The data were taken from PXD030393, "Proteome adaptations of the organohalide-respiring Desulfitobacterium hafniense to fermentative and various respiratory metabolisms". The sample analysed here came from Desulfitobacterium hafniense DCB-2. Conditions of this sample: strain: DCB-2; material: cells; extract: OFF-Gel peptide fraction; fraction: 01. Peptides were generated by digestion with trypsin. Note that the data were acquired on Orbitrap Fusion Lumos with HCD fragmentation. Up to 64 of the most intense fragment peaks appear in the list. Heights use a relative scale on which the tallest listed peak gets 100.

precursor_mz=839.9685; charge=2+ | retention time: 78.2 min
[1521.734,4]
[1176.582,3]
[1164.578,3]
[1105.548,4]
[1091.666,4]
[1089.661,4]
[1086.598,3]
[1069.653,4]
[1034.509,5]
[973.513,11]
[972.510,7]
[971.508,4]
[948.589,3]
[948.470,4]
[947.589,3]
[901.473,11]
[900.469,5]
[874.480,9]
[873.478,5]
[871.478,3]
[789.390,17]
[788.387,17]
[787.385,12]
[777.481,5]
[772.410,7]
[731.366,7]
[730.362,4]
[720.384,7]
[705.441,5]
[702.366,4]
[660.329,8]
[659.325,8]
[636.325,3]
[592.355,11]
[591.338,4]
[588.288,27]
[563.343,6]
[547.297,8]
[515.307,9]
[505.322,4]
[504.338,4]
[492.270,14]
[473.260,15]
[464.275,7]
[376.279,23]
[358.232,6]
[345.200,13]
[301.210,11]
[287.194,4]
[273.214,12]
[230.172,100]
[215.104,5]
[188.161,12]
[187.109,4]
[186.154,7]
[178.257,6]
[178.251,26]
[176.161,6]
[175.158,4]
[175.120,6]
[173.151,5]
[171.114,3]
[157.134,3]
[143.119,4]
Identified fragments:
  376.28 y1 +K[+229.1629]
  504.34 y3 +GA
  345.20 b1 +[+229.1629]-D
  492.27 b2 +F
  591.34 b3 +V
  720.38 b4 +E
  948.47 b7 +NGG
  702.37 b4-H2O
  464.28 a2
  563.34 a3
  230.17 whole tag
Candidate sequences:
1. [+229.1629]-DFVENGGLNGAK[+229.1629] - 0.99
Elemental formula: C68[13C]8H121N17[15N]2O23 | Calculated mass: 1677.9092 Da | Intensity explained: 33% | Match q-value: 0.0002 | Protein match: Ribosome-binding ATPase YchF (ychF, B8G0J5) | Organism: Desulfitobacterium hafniense | Order not fixed by the main ion series: N5-G7, L8-N9, G10-A11